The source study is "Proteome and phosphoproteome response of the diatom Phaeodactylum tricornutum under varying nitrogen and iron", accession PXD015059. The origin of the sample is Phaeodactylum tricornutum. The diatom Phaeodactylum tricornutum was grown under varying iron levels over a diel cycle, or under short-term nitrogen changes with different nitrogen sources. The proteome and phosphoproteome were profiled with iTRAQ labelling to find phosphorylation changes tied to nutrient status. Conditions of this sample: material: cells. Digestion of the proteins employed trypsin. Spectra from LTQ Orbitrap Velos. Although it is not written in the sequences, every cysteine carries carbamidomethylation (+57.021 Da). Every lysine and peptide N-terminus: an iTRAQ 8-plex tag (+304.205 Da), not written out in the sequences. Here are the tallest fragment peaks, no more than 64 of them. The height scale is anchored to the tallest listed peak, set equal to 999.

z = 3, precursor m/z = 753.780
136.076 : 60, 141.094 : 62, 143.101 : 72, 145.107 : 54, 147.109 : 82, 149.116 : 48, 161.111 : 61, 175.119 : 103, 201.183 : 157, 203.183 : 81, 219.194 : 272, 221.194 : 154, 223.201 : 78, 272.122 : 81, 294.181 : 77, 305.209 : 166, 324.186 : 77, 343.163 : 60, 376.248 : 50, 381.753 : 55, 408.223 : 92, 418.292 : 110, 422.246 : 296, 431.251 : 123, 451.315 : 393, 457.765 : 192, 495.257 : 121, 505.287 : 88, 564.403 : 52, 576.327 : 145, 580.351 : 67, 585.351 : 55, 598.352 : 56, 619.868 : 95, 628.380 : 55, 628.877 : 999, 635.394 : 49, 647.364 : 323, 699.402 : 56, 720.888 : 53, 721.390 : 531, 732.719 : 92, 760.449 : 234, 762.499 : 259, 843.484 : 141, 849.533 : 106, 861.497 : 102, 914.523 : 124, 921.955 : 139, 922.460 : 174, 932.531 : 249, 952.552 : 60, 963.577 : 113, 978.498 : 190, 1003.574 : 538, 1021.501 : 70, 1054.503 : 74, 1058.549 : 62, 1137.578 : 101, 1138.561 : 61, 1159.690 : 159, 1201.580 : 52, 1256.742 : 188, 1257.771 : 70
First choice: AEAALTAAPPVNSPTLK (very high, 99%)
Theoretical neutral mass: 2258.3096 Da; Share of listed intensity explained: 55%; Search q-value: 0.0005; Taxon: Phaeodactylum tricornutum; Residues the ladder does not order: P10-V11, P14-T15
Fragment assignments: EAA internal = 272.122, PPV internal = 294.181, tag ion = 305.209, b1 = 376.248, y4(2+) = 381.753, PPVN internal = 408.223, y1 = 451.315, PPVNS internal = 495.257, b2 = 505.287, y2 = 564.403, b3 = 576.327, y8(2+) = 580.351, y9-18(2+) = 619.868, y9(2+) = 628.877, b4 = 647.364, b5 = 760.449, y4 = 762.499, b6-18 = 843.484, y5 = 849.533, b6 = 861.497, b7-18 = 914.523, b7 = 932.531, y6 = 963.577, b8 = 1003.574, y8 = 1159.690, y9 = 1256.742